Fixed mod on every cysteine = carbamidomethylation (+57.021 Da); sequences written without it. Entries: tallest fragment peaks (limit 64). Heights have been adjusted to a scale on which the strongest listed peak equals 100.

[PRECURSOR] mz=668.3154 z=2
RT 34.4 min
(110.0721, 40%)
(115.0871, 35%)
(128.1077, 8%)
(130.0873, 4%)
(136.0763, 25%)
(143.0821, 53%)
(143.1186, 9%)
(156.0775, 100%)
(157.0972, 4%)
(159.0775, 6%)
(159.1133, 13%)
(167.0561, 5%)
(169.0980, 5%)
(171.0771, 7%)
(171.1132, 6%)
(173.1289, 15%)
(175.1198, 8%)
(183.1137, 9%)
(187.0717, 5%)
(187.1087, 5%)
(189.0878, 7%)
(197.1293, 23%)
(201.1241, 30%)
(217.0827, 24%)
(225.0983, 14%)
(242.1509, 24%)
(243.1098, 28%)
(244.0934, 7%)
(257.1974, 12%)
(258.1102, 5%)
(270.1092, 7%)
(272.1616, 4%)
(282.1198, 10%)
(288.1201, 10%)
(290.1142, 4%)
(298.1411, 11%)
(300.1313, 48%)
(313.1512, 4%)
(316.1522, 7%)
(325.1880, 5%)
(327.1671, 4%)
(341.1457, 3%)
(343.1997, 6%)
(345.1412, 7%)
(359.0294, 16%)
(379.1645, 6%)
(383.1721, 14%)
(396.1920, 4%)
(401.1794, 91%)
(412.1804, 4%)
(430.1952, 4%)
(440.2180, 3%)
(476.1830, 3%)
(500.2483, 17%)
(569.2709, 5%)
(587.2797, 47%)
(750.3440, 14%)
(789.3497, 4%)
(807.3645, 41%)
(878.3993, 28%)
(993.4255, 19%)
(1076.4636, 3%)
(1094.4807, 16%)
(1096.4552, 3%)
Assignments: y1 +H = 156.0775 | y2 +S = 243.1098 | y3 +G = 300.1313 | y4 +T = 401.1794 | y5 +V = 500.2483 | y6 +S = 587.2797 | y7 +Y = 750.3440 | y8 +G = 807.3645 | y9 +A = 878.3993 | y10 +D = 993.4255 | y11 +T = 1094.4807 | b2 +AA = 143.0821 | b3 +V = 242.1509 | b4 +T = 343.1997 | y2-H2O = 225.0983 | y3-H2O = 282.1198 | y4-H2O = 383.1721 | y6-H2O = 569.2709 | y8-H2O = 789.3497 | y11-H2O = 1076.4636 | b4-H2O = 325.1880 | b5-H2O = 440.2180 | a2 = 115.0871 | internal AV-CO = 143.1186 | internal TG = 159.0775 | internal SV-CO = 159.1133 | internal SV-H2O = 169.0980 | internal AV = 171.1132 | internal VT-CO = 173.1289 | internal VT-H2O = 183.1137 | internal DA = 187.0717 | internal SV = 187.1087 | internal TD-CO = 189.0878 | internal VT = 201.1241 | internal TD = 217.0827 | internal DAG = 244.0934 | internal TDA-H2O = 270.1092 | internal AVT = 272.1616 | internal TDA = 288.1201 | internal VTD-H2O = 298.1411 | internal VTD = 316.1522 | internal TDAG = 345.1412 | internal AGYS = 379.1645 | immonium H = 110.0721 | immonium Y = 136.0763
Interpretation: AAVTDAGYSVTGSH (confidence 99%)
From protein: P-type Cu(+) transporter (HMPREF9195_02061, A0AA87TE69) | Observed mass: 1334.616 Da | Residues whose order the peaks leave open: none

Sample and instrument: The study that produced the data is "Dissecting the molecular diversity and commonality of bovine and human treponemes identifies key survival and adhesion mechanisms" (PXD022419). Sample details: organism: Treponema sp. T19; material: cell pellet. Digestion: trypsin. Instrument = Q Exactive.